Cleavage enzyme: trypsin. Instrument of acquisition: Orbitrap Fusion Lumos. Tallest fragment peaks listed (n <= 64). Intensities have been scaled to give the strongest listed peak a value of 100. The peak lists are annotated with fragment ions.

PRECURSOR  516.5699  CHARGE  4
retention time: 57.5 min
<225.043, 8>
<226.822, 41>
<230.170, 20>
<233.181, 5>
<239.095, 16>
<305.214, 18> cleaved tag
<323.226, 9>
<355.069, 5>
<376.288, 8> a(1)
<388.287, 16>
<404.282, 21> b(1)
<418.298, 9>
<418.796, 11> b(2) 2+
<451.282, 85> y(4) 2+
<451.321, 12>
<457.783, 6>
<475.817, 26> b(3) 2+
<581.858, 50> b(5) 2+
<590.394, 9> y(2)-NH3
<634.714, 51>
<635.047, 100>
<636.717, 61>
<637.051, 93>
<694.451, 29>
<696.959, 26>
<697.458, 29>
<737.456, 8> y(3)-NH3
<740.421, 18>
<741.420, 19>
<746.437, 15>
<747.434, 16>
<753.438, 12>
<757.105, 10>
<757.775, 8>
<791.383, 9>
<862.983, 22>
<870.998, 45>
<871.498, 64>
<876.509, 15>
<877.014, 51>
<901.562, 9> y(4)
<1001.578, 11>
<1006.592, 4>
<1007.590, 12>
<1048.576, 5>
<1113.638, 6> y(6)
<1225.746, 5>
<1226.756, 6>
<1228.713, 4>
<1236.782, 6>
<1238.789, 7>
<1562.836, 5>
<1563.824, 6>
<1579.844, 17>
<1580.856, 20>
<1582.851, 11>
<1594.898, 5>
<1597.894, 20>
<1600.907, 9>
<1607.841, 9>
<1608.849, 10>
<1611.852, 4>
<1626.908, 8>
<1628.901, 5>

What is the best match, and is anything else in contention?
(+304.21)-VK(+304.21)NPDFFK(+304.21)R
P(correct): 90%

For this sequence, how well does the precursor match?
That is an error of -0.2 ppm, since the calculated m/z is 516.5700.

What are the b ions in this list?
b1, b2, b3 and b5.